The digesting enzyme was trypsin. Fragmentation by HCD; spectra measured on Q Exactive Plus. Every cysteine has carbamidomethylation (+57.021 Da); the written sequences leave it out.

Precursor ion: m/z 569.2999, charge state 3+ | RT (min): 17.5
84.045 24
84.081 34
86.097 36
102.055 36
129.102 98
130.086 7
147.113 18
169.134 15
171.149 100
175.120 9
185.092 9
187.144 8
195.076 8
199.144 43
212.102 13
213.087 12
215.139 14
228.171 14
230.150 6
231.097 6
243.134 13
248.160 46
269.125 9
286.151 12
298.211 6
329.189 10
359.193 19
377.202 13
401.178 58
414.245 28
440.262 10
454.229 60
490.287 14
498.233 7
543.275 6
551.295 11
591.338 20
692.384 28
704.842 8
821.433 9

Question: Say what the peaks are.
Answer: 147.11 y1+ +K; 248.16 y2+ +T; 377.20 y3+ +E; 490.29 y4+ +L; 591.34 y5+ +T; 692.38 y6+ +T; 821.43 y7+ +E; 704.84 y13++; 199.14 b2+ +VV; 298.21 b3+ +V; 129.10 y1-H2O+; 130.09 y1-NH3+; 230.15 y2-H2O+; 359.19 y3-H2O+; 171.15 a2+; 187.14 int. TL-CO; 213.09 int. ET-H2O; 215.14 int. TL; 228.17 int. VK; 231.10 int. ET; 243.13 int. LE; 84.05 imm E-H2O; 84.08 imm K-NH3; 86.10 imm L/I; 102.06 imm E

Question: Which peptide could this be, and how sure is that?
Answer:
1) VVVKAEDGSETTLETK 99%

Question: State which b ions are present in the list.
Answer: b2 and b3.

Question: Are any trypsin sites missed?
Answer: Number missed: 1, directly after K4.

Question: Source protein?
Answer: Dihydrolipoyl dehydrogenase (CCNA_00346, A0A0H3C3C8), residues 123 to 138.

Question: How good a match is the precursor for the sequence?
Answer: Taking 569.3000 as the calculated m/z, the error equals -0.2 ppm.